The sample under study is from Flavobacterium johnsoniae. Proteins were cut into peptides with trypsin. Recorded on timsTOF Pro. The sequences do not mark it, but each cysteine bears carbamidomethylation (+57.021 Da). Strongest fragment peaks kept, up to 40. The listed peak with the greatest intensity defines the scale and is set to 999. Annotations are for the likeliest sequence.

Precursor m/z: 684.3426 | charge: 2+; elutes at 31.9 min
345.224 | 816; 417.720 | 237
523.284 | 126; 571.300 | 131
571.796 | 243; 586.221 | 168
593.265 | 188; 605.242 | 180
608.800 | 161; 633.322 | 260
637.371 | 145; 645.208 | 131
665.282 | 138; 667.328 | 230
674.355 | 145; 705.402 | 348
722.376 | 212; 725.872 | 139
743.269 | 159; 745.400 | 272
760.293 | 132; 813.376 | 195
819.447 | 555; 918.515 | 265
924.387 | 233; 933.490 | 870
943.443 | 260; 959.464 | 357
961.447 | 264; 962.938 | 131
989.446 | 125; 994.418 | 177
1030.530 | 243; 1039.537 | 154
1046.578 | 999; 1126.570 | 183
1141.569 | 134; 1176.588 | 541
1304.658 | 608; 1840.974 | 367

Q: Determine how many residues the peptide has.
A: It has 12 residues.

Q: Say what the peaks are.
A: 345.224 = y3 +GLR; 705.402 = y6 +NFV; 819.447 = y7 +N; 933.490 = y8 +N; 1046.578 = y9 +L; 924.387 = b8; 1176.588 = y10-NH3; 760.293 = b7-NH3; 959.464 = b9-CH4SO

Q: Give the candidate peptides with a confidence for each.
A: SSM[Oxidation]LNNNFVGLR
Estimated confidence: almost certain

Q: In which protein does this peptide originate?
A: Transporter (SAMN05444388_102590, A0A1M5JLB0), residues 56 to 67; number of other genes with the same peptide: 1.

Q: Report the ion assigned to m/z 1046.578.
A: m/z 1046.578 is assigned as y9, that is, the last 9 residues (LNNNFVGLR), charge 1+.